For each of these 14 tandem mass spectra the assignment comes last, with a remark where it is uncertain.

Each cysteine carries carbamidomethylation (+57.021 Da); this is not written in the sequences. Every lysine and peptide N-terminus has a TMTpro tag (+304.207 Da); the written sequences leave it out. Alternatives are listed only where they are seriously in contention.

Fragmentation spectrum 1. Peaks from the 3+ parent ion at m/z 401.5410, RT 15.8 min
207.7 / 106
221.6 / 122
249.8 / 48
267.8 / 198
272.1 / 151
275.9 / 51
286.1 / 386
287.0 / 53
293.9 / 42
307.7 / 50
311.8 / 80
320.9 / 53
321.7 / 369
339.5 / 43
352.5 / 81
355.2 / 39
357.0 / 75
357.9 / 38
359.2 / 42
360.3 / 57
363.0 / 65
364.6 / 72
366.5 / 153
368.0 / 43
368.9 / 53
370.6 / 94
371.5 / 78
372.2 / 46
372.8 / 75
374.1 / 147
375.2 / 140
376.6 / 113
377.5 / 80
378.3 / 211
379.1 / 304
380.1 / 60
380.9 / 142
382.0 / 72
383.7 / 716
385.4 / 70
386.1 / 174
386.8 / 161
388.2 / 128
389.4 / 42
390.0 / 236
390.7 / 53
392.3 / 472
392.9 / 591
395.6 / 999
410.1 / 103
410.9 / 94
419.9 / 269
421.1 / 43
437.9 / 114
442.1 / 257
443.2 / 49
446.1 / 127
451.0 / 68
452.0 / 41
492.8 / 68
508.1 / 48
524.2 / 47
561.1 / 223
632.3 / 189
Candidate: HEADSSPR (probable, 95%)
Chemical formula: C43[13C]7H80N14[15N]2O18 | Precursor error: -0.0 ppm | From protein: HCLS1-associated protein X-1 (HAX1, O00165)
Matched peaks:
y4 446.1
y5 561.1
y6 632.3
y7++ 380.9
b1 442.1
b1++ 221.6
b2++ 286.1
b3++ 321.7
b4++ 379.1
y2 or y5-H2O++ 272.1
precursor-H2O+++ 395.6
b1 iso1 443.2

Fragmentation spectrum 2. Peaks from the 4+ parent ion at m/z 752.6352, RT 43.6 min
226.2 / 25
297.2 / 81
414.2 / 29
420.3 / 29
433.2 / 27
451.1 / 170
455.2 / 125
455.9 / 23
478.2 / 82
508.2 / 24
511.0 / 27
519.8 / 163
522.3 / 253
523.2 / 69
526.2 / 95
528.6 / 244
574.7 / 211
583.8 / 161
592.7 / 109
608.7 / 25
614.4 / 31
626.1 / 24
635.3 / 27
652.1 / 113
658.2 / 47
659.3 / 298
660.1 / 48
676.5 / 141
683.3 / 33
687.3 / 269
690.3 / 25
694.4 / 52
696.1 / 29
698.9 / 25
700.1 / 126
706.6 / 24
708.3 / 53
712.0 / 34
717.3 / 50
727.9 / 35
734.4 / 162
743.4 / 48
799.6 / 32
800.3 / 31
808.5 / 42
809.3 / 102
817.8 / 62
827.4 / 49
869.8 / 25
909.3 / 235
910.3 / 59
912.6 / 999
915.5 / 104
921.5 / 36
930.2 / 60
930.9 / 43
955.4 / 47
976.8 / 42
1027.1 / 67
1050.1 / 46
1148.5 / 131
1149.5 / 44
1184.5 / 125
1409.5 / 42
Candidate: GAPEPAQTQPQPQPQPAAPEGPEQPR (confident, 99%)
Chemical formula: C124[13C]7H204N36[15N]2O43 | Precursor error: -0.1 ppm | From protein: Protein MMP24OS (MMP24OS, A0A0U1RRL7)
Matched peaks:
y5 626.1
y6 683.3
y8 909.3
y8++ 455.2
y10++ 526.2
y11 1148.5
y11++ 574.7
y13++ 687.3
y17++ 912.6
y19++ 1027.1
b2 433.2
b4 659.3
b6 827.4
b7 955.4
b7++ 478.2
b9 1184.5
b9++ 592.7
b11 1409.5
b13++ 817.8
b18++ 1050.1
b15-H2O++ 921.5
b4 iso1 660.1
y8 iso1 910.3
y11 iso1 1149.5

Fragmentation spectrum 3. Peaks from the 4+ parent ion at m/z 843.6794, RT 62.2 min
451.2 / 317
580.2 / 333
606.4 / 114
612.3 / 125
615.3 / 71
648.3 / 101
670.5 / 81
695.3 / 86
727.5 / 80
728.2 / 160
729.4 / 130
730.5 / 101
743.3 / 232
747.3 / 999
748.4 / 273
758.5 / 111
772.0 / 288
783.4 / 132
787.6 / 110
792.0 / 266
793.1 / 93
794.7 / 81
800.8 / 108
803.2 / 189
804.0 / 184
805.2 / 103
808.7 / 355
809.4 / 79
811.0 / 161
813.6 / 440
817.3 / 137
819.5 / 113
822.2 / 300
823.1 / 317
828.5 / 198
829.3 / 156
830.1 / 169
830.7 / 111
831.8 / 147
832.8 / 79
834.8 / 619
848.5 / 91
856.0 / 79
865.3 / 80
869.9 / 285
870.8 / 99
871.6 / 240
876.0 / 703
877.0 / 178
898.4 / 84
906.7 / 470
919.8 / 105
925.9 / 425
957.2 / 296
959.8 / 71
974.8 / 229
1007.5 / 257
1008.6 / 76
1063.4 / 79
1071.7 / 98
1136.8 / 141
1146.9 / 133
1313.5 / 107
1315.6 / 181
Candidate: LETVPGAQEETTTQQDQMHLSYEK (confident, 99%)
Chemical formula: C132[13C]14H233N33[15N]4O51S | Precursor error: +1.1 ppm | From protein: Titin (TTN, Q8WZ42)
Matched peaks:
y1 451.2
y2 580.2
y3 743.3
y8++ 670.5
y10++ 792.0
y11++ 856.0
y12++ 906.7
y13++ 957.2
y14++ 1007.5
y16++ 1136.8
y17+++ 800.8
y20++ 1313.5
y20+++ 876.0
b3 648.3
b4 747.3
b9++ 615.3
b13++ 831.8
b15++ 959.8
b18++ 1146.9
b12-H2O++ 772.0
b4 iso1 748.4

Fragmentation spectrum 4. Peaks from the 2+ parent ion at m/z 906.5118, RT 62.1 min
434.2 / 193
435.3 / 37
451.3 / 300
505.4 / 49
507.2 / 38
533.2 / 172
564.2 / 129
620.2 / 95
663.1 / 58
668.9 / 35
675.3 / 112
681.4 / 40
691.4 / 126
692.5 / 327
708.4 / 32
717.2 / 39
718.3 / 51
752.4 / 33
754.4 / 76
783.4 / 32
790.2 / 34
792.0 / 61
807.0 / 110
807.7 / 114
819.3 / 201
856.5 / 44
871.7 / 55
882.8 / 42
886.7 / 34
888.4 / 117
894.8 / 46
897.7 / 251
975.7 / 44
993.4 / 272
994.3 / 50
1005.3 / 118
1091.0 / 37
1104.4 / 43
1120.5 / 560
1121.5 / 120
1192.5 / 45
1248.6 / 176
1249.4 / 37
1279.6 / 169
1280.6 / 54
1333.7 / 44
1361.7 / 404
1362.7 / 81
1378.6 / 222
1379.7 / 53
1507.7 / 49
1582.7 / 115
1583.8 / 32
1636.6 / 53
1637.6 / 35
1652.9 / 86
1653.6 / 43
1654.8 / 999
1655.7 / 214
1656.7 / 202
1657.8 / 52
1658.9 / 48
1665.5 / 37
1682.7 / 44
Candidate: EVSAQWDQLK (confident, 99%)
Chemical formula: C69[13C]14H132N16[15N]4O24 | Precursor error: +0.9 ppm | From protein: Spectrin beta chain, erythrocytic (SPTB, P11277)
Matched peaks:
y1 451.3
y2 564.2
y3 692.5
y4 807.7
y5 993.4
y7 1192.5
y8 1279.6
y9 1378.6
b1 434.2
b2 533.2
b3 620.2
b4 691.4
b5 819.3
b6 1005.3
b7 1120.5
b8 1248.6
b9 1361.7
y3-NH3 675.3
y5-H2O 975.7
y6-NH3 1104.4
a2 505.4
a9 1333.7
precursor-H2O++ 897.7
b1 iso1 435.3
y5 iso1 994.3
b8 iso1 1249.4
y8 iso1 1280.6
b9 iso1 1362.7
y9 iso1 1379.7

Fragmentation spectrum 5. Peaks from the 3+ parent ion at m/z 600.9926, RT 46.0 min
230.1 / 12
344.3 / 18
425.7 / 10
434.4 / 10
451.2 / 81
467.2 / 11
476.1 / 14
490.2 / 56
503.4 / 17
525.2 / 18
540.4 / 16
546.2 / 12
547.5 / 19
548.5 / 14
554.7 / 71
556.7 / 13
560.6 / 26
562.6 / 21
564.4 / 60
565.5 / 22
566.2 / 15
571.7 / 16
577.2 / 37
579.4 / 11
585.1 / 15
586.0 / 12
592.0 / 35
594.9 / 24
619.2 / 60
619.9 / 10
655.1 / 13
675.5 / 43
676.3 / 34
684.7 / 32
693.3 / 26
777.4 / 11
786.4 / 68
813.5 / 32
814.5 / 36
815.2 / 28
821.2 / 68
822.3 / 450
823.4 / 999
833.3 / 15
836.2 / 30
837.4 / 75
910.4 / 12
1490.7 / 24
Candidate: EEMERELEK (probable, 90%)
Chemical formula: C64[13C]14H131N15[15N]4O26S | Precursor error: -1.4 ppm | From protein: Myosin phosphatase Rho-interacting protein (MPRIP, Q6WCQ1)
Matched peaks:
y1 451.2
y3 693.3
y4 822.3
y8++ 684.7
b4 823.4

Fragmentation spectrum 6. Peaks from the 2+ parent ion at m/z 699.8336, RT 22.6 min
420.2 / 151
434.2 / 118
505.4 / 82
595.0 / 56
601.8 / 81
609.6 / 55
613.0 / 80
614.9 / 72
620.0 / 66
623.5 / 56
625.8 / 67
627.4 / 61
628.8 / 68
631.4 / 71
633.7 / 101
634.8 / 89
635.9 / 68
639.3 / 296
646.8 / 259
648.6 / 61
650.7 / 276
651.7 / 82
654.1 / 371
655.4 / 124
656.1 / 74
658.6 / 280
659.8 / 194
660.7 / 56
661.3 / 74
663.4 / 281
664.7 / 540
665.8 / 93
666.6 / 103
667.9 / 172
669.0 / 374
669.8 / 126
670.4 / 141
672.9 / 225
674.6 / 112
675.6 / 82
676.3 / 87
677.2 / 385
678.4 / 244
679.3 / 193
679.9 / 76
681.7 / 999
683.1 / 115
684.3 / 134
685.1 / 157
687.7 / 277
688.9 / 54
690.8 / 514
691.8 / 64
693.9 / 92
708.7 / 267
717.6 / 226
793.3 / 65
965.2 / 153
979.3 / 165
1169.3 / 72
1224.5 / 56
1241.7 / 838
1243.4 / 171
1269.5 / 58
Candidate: EAGCAGESSAR (probable, 90%)
Chemical formula: C48[13C]7H92N16[15N]2O22S | Precursor error: -0.2 ppm | From protein: Protein WWC3 (WWC3, Q9ULE0)
Matched peaks:
y4 420.2
y7 677.2
y10 965.2
b1 434.2
b2 505.4
b5 793.3
b7 979.3
b10 1224.5
precursor-H2O++ 690.8

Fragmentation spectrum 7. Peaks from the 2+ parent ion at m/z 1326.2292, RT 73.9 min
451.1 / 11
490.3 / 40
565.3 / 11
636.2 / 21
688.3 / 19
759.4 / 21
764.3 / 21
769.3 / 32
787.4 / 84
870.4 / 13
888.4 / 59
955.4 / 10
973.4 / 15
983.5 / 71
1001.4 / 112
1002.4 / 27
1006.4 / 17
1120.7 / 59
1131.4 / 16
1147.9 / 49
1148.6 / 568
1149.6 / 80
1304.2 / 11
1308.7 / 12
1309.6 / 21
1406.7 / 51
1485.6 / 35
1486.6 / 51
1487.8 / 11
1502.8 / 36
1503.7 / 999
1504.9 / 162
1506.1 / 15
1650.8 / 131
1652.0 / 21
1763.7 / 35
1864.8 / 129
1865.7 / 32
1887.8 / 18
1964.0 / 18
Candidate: ANPTVTLFPPSSEELQANK (confident, 99%)
Chemical formula: C106[13C]14H193N25[15N]4O37 | Precursor error: -0.9 ppm
Matched peaks:
y2 565.3
y3 636.2
y4 764.3
y6 1006.4
y9 1309.6
y10 1406.7
y11 1503.7
y12 1650.8
y13 1763.7
y14 1864.8
y15 1964.0
b2 490.3
b4 688.3
b5 787.4
b6 888.4
b7 1001.4
b8 1148.6
b15 1887.8
y11-H2O 1485.6
y11-NH3 1486.6
b5-H2O 769.3
b6-H2O 870.4
b7-H2O 983.5
a5 759.4
a8 1120.7
b7 iso1 1002.4
b8 iso1 1149.6
y11 iso1 1504.9
y12 iso1 1652.0
y14 iso1 1865.7

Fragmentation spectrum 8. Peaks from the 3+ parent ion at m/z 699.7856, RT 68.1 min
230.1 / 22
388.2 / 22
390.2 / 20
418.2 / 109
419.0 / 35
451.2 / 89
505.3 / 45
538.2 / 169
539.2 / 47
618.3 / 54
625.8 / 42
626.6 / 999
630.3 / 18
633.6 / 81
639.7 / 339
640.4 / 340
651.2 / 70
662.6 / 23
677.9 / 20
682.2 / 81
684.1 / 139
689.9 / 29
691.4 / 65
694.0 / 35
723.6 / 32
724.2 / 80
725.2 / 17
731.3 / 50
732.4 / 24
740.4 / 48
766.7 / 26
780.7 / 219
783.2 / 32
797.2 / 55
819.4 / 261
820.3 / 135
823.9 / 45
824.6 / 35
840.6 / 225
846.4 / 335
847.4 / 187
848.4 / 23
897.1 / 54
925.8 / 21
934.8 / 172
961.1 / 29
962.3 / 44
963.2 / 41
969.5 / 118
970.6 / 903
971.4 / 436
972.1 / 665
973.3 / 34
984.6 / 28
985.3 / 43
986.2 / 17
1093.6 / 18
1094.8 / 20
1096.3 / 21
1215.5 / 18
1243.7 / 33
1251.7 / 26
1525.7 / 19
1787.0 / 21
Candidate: ISLIDKPAISK (confident, 99%)
Chemical formula: C78[13C]21H172N16[15N]6O25 | Precursor error: -1.9 ppm | From protein: Isoform 6 of Titin (TTN, Q8WZ42-6)
Matched peaks:
y1 451.2
y2 538.2
y3 651.2
y5 819.4
y6 1251.7
y6++ 626.6
y7++ 684.1
y8++ 740.4
y9++ 797.2
y10++ 840.6
b1 418.2
b2 505.3
b3 618.3
b5 846.4
b6++ 640.4
b9++ 780.7
b10++ 823.9
a1 390.2
precursor-H2O+++ 694.0
b1 iso1 419.0
y2 iso1 539.2
y5 iso1 820.3
b5 iso1 847.4

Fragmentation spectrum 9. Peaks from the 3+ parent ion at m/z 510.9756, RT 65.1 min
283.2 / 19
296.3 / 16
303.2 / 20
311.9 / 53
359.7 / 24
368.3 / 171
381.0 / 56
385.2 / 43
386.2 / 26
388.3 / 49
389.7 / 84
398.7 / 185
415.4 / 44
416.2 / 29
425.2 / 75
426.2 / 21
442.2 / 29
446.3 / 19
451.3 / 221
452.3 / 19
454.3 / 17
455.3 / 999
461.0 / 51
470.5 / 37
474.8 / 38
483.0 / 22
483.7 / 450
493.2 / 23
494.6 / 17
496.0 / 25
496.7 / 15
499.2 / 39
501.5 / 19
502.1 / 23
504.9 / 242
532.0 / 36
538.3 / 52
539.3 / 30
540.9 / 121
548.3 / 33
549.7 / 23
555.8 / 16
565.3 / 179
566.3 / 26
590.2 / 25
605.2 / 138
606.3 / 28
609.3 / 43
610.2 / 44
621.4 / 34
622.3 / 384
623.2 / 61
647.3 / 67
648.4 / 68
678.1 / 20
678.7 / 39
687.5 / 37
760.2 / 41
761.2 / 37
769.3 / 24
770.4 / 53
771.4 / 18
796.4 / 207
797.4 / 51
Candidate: FSGSILGNK (probable, 90%) / FSGSLIGNK (unlikely, 10%)
Chemical formula: C57[13C]14H117N13[15N]4O19 | Precursor error: -0.8 ppm | From protein: Immunoglobulin lambda variable 8-61 (IGLV8-61, A0A075B6I0)
Matched peaks, assuming the first:
y1 451.3
y2 565.3
y3 622.3
y4++ 368.3
b5 796.4
b5++ 398.7
b6++ 455.3
b7++ 483.7
y3-NH3 605.2
b5-H2O++ 389.7
precursor-H2O+++ 504.9
y2 iso1 566.3
y3-NH3 iso1 606.3
y3 iso1 623.2
b5 iso1 797.4

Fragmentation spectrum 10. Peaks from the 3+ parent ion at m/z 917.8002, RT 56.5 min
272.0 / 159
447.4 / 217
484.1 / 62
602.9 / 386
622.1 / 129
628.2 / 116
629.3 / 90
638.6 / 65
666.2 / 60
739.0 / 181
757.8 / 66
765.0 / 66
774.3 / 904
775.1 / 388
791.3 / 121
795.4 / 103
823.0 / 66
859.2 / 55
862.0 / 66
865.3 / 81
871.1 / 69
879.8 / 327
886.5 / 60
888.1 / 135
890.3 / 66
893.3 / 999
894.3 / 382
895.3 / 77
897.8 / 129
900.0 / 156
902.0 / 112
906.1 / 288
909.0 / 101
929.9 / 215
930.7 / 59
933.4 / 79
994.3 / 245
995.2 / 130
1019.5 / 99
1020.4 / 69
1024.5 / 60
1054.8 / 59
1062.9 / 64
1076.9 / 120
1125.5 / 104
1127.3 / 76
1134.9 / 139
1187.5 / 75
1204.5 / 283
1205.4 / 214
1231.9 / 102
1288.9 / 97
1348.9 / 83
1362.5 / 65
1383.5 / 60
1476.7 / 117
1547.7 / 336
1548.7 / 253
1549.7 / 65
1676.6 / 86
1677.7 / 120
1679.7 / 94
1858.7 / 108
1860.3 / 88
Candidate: VDGSNLEGGSQQAPLTPPNTPDPR (probable, 90%)
Chemical formula: C110[13C]7H188N32[15N]2O42 | Precursor error: -0.3 ppm | From protein: Myozenin-2 (MYOZ2, Q9NPC6)
Matched peaks:
y2 272.0
y4 484.1
y8 893.3
y8++ 447.4
y9 994.3
y11 1204.5
y11++ 602.9
y12++ 638.6
b6 890.3
b7 1019.5
b12 1476.7
b12++ 739.0
b13 1547.7
b13++ 774.3
b14++ 823.0
b15++ 879.8
b16 1858.7
b16++ 929.9
b20++ 1134.9
b23++ 1288.9
y11-NH3 1187.5
b20-H2O++ 1125.5
y8 iso1 894.3
y9 iso1 995.2
b7 iso1 1020.4
y11 iso1 1205.4
b13 iso1 1548.7

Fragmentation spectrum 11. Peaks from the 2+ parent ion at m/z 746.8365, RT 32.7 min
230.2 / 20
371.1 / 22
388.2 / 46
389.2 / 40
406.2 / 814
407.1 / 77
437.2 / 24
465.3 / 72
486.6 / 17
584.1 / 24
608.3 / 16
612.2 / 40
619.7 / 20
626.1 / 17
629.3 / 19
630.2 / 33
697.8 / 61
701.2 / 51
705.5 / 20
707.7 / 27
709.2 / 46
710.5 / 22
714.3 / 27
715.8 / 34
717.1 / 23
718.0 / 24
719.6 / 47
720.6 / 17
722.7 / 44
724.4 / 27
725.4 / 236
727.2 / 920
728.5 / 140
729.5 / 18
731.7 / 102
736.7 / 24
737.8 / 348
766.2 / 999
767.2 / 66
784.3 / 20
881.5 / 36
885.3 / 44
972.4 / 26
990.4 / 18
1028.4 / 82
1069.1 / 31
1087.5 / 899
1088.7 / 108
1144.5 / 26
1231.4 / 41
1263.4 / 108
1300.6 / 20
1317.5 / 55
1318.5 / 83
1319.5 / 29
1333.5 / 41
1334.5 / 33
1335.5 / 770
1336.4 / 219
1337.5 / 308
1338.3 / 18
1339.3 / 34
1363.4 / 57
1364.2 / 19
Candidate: CFDGTSDGSSR (confident, 99%)
Chemical formula: C53[13C]7H94N16[15N]2O24S | Precursor error: -0.0 ppm | From protein: Cartilage intermediate layer protein 1 (CILP, O75339)
Matched peaks:
y4 406.2
y8 766.2
y10 1028.4
b1 465.3
b2 612.2
b3 727.2
b4 784.3
b5 885.3
b6 972.4
b7 1087.5
b8 1144.5
b9 1231.4
b10 1318.5
y4-H2O 388.2
b10-H2O 1300.6
a1 437.2
precursor-H2O++ 737.8
y4 iso1 407.1
y8 iso1 767.2
b10 iso1 1319.5

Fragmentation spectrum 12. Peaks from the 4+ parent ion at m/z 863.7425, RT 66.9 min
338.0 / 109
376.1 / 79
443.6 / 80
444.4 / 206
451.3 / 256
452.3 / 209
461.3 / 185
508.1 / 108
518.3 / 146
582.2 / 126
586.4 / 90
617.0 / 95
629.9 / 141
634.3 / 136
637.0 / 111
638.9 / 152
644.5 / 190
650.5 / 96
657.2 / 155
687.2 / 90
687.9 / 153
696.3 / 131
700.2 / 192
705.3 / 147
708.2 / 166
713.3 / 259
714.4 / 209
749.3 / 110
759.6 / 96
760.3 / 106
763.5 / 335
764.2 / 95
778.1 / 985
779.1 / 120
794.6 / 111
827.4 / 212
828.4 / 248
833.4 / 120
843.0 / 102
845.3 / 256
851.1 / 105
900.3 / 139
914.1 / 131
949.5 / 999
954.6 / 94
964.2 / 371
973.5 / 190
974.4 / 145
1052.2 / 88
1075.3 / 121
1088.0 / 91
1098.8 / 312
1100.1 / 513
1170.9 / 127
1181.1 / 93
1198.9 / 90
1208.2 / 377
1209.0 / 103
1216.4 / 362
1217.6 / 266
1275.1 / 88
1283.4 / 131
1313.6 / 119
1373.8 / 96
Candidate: RPDVDQQGLLVQEDPTGQLQLKPLR (probable, 90%)
Chemical formula: C139[13C]14H257N39[15N]4O46 | Precursor error: -1.0 ppm | From protein: Xin actin-binding repeat-containing protein 1 (XIRP1, Q702N8)
Matched peaks:
y7++ 586.4
y8++ 650.5
y11++ 778.1
y13++ 900.3
y14++ 964.2
y20++ 1283.4
b1 461.3
b5++ 444.4
b9 1313.6
b11++ 763.5
b14++ 949.5

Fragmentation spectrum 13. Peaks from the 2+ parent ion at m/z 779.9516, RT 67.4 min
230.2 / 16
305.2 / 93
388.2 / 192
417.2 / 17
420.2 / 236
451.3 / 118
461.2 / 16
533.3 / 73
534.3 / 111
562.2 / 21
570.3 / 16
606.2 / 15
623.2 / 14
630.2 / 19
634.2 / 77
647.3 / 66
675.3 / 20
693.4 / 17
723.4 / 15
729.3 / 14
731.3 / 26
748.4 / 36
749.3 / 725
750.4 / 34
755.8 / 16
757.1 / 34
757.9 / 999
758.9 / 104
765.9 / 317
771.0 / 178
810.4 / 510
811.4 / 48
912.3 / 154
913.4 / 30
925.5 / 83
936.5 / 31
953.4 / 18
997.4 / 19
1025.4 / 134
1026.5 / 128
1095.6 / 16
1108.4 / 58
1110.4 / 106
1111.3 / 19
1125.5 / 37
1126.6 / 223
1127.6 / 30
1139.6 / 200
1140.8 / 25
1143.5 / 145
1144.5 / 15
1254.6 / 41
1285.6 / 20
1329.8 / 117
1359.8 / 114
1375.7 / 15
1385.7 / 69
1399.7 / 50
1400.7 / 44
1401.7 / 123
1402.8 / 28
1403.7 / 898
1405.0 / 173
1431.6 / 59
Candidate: EVTMELTK (likely, 75%) / something else (unlikely, 25%)
Matched peaks:
y1 451.3
y5 925.5
y6 1026.5
y7 1125.5
b2 533.3
b3 634.2
y2-H2O 534.3
y3-H2O 647.3
b4-NH3 748.4
precursor-H2O++ 771.0

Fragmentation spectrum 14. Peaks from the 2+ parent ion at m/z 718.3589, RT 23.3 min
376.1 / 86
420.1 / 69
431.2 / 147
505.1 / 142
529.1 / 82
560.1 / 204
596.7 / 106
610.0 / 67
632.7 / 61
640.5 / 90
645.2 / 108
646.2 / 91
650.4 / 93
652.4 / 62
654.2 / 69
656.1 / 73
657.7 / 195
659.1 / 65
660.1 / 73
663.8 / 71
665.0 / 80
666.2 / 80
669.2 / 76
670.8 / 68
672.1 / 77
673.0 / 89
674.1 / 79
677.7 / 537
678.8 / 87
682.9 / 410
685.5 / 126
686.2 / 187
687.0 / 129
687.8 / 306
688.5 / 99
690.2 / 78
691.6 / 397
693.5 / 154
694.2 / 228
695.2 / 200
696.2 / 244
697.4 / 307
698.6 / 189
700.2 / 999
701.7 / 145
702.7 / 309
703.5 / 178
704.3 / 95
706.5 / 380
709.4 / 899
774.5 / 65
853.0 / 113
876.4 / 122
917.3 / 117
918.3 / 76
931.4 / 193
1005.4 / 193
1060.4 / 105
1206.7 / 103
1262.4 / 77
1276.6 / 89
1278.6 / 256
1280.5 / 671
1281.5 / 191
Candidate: AEGGGAEEGAGAR (probable, 90%)
Chemical formula: C51[13C]7H95N17[15N]2O23 | Precursor error: +0.6 ppm | From protein: Cleavage and polyadenylation specificity factor subunit 1 (CPSF1, Q10570)
Matched peaks:
y5 431.2
y6 560.1
y11 931.4
y12 1060.4
b1 376.1
b2 505.1
b7 876.4
b8 1005.4
precursor-H2O++ 709.4

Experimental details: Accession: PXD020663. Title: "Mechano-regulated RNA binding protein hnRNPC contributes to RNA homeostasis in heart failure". Organism of origin: Homo sapiens. The study asks how extracellular matrix remodelling in heart failure changes the RNA-binding protein hnRNPC, its localisation to the sarcomeric Z-disk, and alternative splicing. The proteomics part uses hnRNPC immunoprecipitation and TMT-labelled quantitative proteomics. Digestion enzyme: trypsin. Mass spectrometer Orbitrap Fusion Lumos, fragmentation CID. Fragment m/z values are accurate only to about 0.5.